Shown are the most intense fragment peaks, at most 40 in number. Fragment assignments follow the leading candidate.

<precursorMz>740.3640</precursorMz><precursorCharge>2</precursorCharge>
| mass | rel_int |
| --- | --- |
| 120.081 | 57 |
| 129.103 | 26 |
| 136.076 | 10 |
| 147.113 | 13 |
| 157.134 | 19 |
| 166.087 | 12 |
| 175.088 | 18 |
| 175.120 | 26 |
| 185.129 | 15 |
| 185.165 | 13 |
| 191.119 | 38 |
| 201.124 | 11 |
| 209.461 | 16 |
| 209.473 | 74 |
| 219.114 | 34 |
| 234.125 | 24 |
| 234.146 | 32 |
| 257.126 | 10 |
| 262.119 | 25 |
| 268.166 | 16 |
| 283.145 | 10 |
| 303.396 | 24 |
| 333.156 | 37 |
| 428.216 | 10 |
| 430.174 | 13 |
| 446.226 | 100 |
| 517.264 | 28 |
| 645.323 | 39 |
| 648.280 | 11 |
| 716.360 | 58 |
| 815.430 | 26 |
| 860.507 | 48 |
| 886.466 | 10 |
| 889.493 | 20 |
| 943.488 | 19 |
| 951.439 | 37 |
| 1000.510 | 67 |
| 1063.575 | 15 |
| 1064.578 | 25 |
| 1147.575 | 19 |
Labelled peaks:
y_1 147.113
y_2 234.146
y_4 446.226
y_5 517.264
y_7 645.323
y_8 716.360
y_9 815.430
y_10 886.466
y_11 943.488
y_12 1000.510
y_13 1147.575
b_2 219.114
b_3 333.156
y_1-18 129.103
y_4-18 428.216
b_7-17 648.280
a_2 191.119
internal-FN-28 234.125
internal-FN 262.119
immonium F 120.081
Best hit: AFNFGGAVAGAAPDSK
How sure: high, 90%
Also possible: none
Modifications: none | Molecular formula: C66H98N18O21 | Calculated monoisotopic mass: 1478.7154 Da | Share of listed intensity explained: 61% | From protein: 2-oxoglutarate dehydrogenase, mitochondrial (Ogdh1, A8JNU6) | Location: 107-122

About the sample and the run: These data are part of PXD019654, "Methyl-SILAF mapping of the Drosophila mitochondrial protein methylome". Sampled organism(s): Drosophila melanogaster. Protease used: trypsin. MS/MS fragmentation: HCD.